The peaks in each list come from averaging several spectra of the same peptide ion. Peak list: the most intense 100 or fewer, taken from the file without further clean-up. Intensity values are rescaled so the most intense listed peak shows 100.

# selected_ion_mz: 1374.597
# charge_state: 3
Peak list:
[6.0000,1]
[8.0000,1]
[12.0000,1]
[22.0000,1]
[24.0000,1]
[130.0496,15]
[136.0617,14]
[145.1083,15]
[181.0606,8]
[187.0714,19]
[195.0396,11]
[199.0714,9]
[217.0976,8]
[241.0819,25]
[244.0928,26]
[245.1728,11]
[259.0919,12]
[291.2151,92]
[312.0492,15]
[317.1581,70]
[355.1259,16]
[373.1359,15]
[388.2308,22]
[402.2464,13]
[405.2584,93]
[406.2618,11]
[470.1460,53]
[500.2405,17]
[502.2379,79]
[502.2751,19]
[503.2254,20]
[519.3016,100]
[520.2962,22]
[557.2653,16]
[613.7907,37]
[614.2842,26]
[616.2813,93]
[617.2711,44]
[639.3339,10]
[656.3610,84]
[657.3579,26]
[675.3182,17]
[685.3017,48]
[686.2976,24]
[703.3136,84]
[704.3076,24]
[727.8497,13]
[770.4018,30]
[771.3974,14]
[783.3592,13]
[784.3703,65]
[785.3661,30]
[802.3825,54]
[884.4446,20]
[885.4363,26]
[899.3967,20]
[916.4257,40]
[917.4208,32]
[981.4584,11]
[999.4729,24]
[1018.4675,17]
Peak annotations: 291.22 y1 +K(itraq4), 405.26 y2 +N, 519.30 y3 +N, 656.36 y4 +H, 770.40 y5 +N, 884.44 y6 +N, 613.79 y9 2+ +NNN, 317.16 b2 +(itraq4)-GD, 502.24 b4 +AN, 616.28 b5 +N, 703.31 b6 +S, 802.38 b7 +V, 916.43 b8 +N, 388.23 y2-NH3, 502.28 y3-NH3, 639.33 y4-NH3, 981.46 y7-NH3, 783.36 y12-NH3 2+, 685.30 b6-H2O, 784.37 b7-H2O, 899.40 b8-NH3, 675.32 a6, 187.07 int. DA, 241.08 int. EE-H2O, 244.09 int. NE, 259.09 int. EE, 355.13 int. NEE-H2O, 373.14 int. NEE, 145.11 whole tag, 406.26 y2 isotope, 520.30 y3 isotope, 614.28 y9 2+ isotope, 657.36 y4 isotope, 686.30 b6-H2O isotope, 704.31 b6 isotope, 771.40 y5 isotope, 785.37 b7-H2O isotope, 917.42 b8 isotope
Peptide: (itraq4)-GDANNSVNTQEGEGEEESFSANEENINNNNNHNNK(itraq4) (confidence 90%)
PTMs: an iTRAQ 4-plex tag on the N-terminus and an iTRAQ 4-plex tag on K35

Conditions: Source species: Plasmodium falciparum. Note that fragmentation was by HCD.